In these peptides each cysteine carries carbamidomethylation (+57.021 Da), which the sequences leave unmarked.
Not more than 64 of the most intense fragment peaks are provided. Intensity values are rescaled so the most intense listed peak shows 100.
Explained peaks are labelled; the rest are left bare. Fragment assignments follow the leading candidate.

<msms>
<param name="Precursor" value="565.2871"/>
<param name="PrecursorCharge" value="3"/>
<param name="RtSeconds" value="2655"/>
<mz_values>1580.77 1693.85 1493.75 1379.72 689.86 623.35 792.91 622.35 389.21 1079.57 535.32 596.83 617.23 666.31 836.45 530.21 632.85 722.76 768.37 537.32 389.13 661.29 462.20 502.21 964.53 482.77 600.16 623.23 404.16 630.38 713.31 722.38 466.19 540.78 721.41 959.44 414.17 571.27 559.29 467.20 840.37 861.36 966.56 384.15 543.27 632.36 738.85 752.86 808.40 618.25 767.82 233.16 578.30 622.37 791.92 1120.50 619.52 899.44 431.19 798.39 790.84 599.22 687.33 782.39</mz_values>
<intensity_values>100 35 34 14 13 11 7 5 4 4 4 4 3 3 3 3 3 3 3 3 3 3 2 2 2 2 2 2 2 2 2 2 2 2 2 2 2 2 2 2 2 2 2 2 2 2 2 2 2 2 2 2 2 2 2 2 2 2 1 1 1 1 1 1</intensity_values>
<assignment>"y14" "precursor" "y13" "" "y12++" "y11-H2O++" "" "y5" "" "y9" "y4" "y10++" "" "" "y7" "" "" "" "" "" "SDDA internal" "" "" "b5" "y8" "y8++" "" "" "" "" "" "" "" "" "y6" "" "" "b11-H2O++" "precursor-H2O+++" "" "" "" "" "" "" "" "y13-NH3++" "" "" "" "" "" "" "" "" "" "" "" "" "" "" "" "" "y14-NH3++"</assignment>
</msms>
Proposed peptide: ISDDAIDKDVSFIQK
Match confidence: near certain, 99%
Molecular formula: C74H120N18O27; Calculated monoisotopic mass: 1692.8570 Da; Precursor mass error: -10.4 ppm; Intensity explained: 68%; Neutral mass: 1692.839 Da

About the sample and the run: Proteolytic enzyme: trypsin.